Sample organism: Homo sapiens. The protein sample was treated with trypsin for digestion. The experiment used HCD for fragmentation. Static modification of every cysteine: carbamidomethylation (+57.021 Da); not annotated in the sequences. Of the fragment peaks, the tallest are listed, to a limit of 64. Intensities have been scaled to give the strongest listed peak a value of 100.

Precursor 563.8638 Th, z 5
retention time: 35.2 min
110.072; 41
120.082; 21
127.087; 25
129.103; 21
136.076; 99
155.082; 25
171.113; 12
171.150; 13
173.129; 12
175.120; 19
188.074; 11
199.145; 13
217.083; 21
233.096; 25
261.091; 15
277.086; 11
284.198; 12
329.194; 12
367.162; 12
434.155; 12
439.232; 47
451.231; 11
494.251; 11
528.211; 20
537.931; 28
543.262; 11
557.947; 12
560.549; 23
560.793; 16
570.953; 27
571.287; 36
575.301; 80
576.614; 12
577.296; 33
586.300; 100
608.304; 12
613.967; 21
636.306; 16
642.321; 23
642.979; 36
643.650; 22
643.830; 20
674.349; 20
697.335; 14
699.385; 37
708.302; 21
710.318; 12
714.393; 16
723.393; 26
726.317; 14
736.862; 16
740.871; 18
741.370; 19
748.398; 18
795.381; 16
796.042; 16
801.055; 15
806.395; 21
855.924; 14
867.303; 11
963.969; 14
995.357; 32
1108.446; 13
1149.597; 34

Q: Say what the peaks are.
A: 175.120 y1 +R | 577.296 y4 +HHQ | 1149.597 y10 | 575.301 y10++ | 643.830 y11++ +H | 740.871 y13++ +GH | 494.251 y13+++ | 806.395 y14++ +M | 537.931 y14+++ | 855.924 y15++ +V | 570.953 y15+++ | 613.967 y16+++ +E | 963.969 y17++ +S | 642.979 y17+++ | 697.335 y18+++ +Y | 277.086 b2 +M(ox)E | 528.211 b5 +GPP | 726.317 b7 +PT | 367.162 b4-CH4SO | 708.302 b7-H2O | 127.087 internal GP-CO | 155.082 internal GP | 217.083 internal SE | 110.072 imm. H | 120.082 imm. F | 136.076 imm. Y | 571.287 y15+++ isotope | 741.370 y13++ isotope

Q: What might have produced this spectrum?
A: M(ox)EGPPPTYSEVMGHHPGASFLHHQR, 99%